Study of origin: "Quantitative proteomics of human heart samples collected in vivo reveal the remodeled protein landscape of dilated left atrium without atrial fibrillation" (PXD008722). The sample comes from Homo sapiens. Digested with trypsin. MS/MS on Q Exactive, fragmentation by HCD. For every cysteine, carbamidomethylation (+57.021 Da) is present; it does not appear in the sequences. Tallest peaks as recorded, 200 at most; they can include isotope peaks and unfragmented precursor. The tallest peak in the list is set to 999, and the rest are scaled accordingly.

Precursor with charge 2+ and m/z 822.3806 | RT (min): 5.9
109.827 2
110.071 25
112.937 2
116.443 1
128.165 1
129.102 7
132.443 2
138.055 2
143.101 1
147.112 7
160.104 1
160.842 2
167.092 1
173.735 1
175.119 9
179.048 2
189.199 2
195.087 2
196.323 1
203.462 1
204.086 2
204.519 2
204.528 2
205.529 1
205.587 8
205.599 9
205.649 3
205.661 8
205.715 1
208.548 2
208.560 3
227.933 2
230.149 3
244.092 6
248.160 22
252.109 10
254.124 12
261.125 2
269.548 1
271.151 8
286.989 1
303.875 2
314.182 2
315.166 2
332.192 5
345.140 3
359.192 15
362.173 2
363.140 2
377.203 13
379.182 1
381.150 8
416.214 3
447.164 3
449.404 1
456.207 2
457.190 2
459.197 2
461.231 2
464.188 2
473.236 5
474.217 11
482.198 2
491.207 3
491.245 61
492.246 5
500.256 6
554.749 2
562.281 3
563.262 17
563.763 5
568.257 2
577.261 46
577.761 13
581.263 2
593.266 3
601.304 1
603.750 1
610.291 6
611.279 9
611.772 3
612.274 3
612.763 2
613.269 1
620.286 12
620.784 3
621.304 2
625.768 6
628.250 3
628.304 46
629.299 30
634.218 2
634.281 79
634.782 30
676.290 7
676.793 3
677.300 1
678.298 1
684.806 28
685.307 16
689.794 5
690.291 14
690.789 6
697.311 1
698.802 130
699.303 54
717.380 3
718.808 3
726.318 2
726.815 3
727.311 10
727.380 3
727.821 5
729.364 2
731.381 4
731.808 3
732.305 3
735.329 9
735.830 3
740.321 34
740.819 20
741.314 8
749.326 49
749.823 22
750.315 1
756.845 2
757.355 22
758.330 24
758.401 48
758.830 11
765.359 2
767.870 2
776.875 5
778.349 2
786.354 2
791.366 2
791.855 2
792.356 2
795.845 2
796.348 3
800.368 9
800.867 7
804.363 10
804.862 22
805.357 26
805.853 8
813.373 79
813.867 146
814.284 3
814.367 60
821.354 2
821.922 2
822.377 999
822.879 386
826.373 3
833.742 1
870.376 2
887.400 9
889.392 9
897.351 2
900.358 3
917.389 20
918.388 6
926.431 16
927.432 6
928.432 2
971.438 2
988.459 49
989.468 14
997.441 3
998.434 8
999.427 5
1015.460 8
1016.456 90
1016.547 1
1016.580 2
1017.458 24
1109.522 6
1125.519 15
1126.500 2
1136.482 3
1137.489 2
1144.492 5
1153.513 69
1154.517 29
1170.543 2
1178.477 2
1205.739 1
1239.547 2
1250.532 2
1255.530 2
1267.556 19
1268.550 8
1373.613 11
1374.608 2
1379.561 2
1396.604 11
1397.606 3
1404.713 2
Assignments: 147.112 = y1, 248.160 = y2, 377.203 = y3, 491.245 = y4, 628.304 = y5, 887.400 = y7, 1015.460 = y8, 1144.492 = y9, 1373.613 = y11, 765.359 = y12²⁺, 271.151 = b2, 500.256 = b4, 629.299 = b5, 757.355 = b6, 379.182 = b6²⁺, 917.389 = b7, 459.197 = b7²⁺, 1016.456 = b8, 1153.513 = b9, 577.261 = b9²⁺, 1267.556 = b10, 634.281 = b10²⁺, 1396.604 = b11, 698.802 = b11²⁺, 749.326 = b12²⁺, 129.102 = y1-H2O, 230.149 = y2-H2O, 359.192 = y3-H2O, 473.236 = y4-H2O, 474.217 = y4-NH3, 610.291 = y5-H2O, 870.376 = y7-NH3, 997.441 = y8-H2O, 1126.500 = y9-H2O, 1255.530 = y10-NH3, 678.298 = y11-H2O²⁺, 756.845 = y12-NH3²⁺, 254.124 = b2-NH3, 900.358 = b7-NH3, 1136.482 = b9-NH3, 568.257 = b9-H2O²⁺, 1250.532 = b10-NH3, 625.768 = b10-NH3²⁺, 1379.561 = b11-NH3, 689.794 = b11-H2O²⁺, 690.291 = b11-NH3²⁺, 601.304 = a5, 729.364 = a6, 889.392 = a7, 988.459 = a8, 1125.519 = a9, 813.373 = prec-H2O²⁺, 813.867 = prec-NH3²⁺, 822.377 = prec²⁺, 244.092 = int. NE, 252.109 = int. HN, 345.140 = int. NET, 363.140 = int. HNE-H2O, 381.150 = int. HNE, 482.198 = int. HNET, 110.071 = immonium H, 492.246 = y4+i, 577.761 = b9²⁺+i, 634.782 = b10²⁺+i, 690.789 = b11-NH3²⁺+i, 699.303 = b11²⁺+i, 749.823 = b12²⁺+i, 814.367 = prec-NH3²⁺+i, 822.879 = prec²⁺+i, 918.388 = b7+i, 989.468 = a8+i, 1017.458 = b8+i, 1137.489 = b9-NH3+i, 1154.517 = b9+i, 1268.550 = b10+i, 1374.608 = y11+i, 1397.606 = b11+i
Assignment: NRTQEQCVHNETK (0.98)
Molecular formula: C64H106N24O25S | Calculated mass: 1642.7482 Da | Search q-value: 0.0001 | Precursor neutral mass: 1642.747 Da